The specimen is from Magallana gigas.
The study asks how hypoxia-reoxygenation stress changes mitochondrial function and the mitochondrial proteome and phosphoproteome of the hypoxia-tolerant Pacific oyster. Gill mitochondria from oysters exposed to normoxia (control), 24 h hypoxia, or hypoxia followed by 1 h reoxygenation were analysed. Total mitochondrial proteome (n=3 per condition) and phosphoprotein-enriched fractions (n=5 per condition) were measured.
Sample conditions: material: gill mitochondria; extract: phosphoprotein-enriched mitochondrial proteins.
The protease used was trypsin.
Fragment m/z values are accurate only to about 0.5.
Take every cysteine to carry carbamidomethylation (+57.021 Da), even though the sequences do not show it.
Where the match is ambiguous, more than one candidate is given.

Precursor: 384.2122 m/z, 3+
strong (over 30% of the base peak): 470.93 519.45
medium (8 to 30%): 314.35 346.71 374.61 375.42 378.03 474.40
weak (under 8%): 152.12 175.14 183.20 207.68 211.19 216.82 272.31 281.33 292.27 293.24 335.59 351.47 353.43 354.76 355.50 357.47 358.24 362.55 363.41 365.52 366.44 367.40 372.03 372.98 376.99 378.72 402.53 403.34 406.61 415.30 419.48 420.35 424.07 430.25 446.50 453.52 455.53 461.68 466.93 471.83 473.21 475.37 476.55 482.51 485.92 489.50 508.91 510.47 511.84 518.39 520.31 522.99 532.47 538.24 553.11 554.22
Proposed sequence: IPHLEEERK (0.95)
Matched intensity: 54%
Bonds covered: 2 of 8
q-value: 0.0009
Observed mass: 1149.615 Da
Interpreted peaks: b2+ (211.19), y7+++ (314.35), y8+++ (346.71), y7++ (470.93), y8++ (519.45)